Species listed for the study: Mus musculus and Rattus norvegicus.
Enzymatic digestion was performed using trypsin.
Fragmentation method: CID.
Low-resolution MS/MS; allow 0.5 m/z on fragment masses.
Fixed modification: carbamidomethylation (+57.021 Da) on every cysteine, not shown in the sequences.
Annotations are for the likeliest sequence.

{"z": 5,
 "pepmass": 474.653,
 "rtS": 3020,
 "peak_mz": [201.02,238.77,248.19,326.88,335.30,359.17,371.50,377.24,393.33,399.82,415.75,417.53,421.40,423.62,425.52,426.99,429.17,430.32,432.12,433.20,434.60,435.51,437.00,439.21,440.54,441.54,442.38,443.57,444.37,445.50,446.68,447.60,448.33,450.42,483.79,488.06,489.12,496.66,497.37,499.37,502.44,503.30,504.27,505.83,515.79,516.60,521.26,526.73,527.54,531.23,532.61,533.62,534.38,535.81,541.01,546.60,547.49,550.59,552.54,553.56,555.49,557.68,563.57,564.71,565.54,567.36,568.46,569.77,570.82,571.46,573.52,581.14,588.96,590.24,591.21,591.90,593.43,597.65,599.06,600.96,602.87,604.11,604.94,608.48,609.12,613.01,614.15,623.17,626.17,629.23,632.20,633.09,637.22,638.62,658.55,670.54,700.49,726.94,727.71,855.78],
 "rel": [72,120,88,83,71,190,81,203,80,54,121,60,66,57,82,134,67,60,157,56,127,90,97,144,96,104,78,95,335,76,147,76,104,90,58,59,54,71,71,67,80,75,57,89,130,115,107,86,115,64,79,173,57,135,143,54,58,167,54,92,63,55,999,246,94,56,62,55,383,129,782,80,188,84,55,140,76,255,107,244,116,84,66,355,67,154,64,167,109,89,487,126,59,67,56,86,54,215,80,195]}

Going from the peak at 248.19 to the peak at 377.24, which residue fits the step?
Measured gap 129.05 versus residue mass 129.04: a match to glutamate (E).

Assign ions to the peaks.
y2 248.19
y3-H2O 359.17
y3 377.24
b7(2+) 426.99
b9(2+) 505.83
b10(2+) 563.57
b15(3+) 570.82
y10(2+) 573.52
b16(3+) 608.48
b11(2+) 613.01
y11(2+) 623.17
b17(3+) 632.20
b12(2+) or y18(3+) 670.54
b13(2+) 726.94
b15(2+) 855.78

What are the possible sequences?
M(ox)RGHQLLSADVDIKELAVETK
Est. probability: 0.90

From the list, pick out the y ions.
y2, y3, y10 and y11.